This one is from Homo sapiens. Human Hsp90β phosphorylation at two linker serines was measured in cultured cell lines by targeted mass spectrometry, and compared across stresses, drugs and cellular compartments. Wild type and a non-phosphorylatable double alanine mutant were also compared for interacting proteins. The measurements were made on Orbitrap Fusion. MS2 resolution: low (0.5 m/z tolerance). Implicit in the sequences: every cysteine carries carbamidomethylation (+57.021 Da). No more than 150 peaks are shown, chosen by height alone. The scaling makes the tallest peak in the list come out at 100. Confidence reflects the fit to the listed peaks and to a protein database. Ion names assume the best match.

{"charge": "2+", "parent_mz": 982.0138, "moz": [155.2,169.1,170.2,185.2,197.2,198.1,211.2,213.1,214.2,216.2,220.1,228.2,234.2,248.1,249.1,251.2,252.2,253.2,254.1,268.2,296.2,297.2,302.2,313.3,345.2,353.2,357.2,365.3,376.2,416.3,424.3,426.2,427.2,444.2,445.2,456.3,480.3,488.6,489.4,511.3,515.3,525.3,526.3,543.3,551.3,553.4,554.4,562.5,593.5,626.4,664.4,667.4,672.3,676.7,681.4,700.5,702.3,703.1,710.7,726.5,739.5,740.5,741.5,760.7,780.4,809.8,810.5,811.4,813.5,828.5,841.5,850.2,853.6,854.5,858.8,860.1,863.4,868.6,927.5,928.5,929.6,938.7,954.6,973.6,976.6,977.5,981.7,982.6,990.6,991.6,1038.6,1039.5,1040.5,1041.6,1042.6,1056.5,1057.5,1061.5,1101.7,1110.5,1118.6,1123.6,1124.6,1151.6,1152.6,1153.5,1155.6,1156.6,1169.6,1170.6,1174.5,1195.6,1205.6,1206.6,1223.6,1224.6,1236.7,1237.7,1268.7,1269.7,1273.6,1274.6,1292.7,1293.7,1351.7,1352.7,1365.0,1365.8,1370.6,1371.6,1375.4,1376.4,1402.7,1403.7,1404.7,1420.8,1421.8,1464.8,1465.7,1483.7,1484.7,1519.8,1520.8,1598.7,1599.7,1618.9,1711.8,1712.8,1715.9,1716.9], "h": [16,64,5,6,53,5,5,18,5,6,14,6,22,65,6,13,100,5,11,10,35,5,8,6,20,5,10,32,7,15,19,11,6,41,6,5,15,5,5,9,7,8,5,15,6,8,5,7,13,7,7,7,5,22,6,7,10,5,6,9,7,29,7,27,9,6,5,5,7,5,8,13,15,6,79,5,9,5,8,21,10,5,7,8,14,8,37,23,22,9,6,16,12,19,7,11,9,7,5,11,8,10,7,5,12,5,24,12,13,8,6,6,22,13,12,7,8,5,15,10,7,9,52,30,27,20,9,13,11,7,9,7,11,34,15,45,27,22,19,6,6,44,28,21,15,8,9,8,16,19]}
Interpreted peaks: y1 +K[Label:13C(6)15N(2)] = 155.2, y2 +P = 252.2, y3 +L = 365.3, y4 +D = 480.3, y5 +L = 593.5, y6 +F = 740.5, y7 +L = 853.6, y8 +H = 990.6, y9 +Q = 1118.6, y10 +S = 1205.6, y11 +S = 1292.7, y12 +Q = 1420.8, y13 +V = 1519.8, y13^2+ = 760.7, y14 +V = 1618.9, y15 +P = 1715.9, y15^2+ = 858.8, y16^2+ +C = 938.7, b2 +SC = 248.1, b3 +P = 345.2, b4 +V = 444.2, b5 +V = 543.3, b10 = 1110.5, b11 +L = 1223.6, b12 +F = 1370.6, b13 +L = 1483.7, b14 +D = 1598.7, b15 +L = 1711.8, y2-H2O = 234.2, y9-NH3 = 1101.7, y12-H2O = 1402.7, y12-NH3 = 1403.7, b4-H2O = 426.2, b5-H2O = 525.3, b8-NH3 = 828.5, a2 = 220.1, a4 = 416.3, a5 = 515.3, a11 = 1195.6, b4 isotope = 445.2, y6 isotope = 741.5, y7 isotope = 854.5, y8 isotope = 991.6, y10 isotope = 1206.6, b11 isotope = 1224.6, y11 isotope = 1293.7, b12 isotope = 1371.6, y12-NH3 isotope = 1404.7, y12 isotope = 1421.8, b13 isotope = 1484.7, y13 isotope = 1520.8, b14 isotope = 1599.7, b15 isotope = 1712.8, y15 isotope = 1716.9
Candidate: SCPVVQSSQHLFLDLPK[Label:13C(6)15N(2)]
P(correct): 0.99
Mods: a heavy SILAC label on K17; Chemical formula: C81[13C]6H139N21[15N]2O26S; Monoisotopic mass: 1962.0124 Da; Precursor mass error: +0.3 ppm; Matched intensity: 51%; From protein: Methionine--tRNA ligase, cytoplasmic (MARS1, P56192); Residues: 440-456; Protein's organism: Homo sapiens